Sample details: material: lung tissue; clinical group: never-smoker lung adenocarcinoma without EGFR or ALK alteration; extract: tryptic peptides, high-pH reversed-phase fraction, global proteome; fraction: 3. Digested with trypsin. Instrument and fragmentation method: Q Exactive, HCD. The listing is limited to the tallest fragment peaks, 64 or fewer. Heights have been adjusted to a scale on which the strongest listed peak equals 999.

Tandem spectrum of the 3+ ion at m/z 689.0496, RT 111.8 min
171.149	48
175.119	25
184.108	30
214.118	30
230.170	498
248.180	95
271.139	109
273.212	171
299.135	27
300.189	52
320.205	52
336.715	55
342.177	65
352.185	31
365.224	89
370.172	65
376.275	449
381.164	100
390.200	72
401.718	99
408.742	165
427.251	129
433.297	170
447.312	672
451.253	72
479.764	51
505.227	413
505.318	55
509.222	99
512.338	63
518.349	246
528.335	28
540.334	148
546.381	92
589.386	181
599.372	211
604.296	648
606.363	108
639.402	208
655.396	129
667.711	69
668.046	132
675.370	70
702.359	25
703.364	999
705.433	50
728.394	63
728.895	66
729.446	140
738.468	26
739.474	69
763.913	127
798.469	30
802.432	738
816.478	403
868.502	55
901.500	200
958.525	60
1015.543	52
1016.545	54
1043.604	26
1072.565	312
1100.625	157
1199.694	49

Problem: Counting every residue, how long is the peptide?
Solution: Residues: 17.

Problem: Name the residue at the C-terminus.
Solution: Lysine [K].

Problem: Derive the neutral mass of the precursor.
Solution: Mass (neutral) 2064.127 Da, computed as (m/z − 1.00728) × 3.

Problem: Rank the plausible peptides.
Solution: (+229.16)-C(+57.02)DVVVVGGGISGM(+15.99)AAAK(+229.16) 90%

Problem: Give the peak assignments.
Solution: 376.275 y1 | 447.312 y2 | 518.349 y3 | 589.386 y4 | 390.200 b1 | 505.227 b2 | 604.296 b3 | 703.364 b4 | 802.432 b5 | 901.500 b6 | 958.525 b7 | 1015.543 b8 | 1072.565 b9 | 729.446 y6-CH4SO | 816.478 y7-CH4SO | 1043.604 y10-CH4SO | 1100.625 y11-CH4SO | 1199.694 y12-CH4SO | 675.370 a4 | 667.711 precursor-CH4SO+++ | 214.118 internal-VGG | 271.139 internal-VGGG | 230.170 tag ion | 668.046 precursor-CH4SO+++ M+1 | 1016.545 b8 M+1

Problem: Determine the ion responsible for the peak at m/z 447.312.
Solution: Peak at m/z 447.312, assigned y2: the last 2 residues (AK), charge 1+.

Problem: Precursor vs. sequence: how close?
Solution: Theory gives m/z 689.0444; the error is then +7.6 ppm.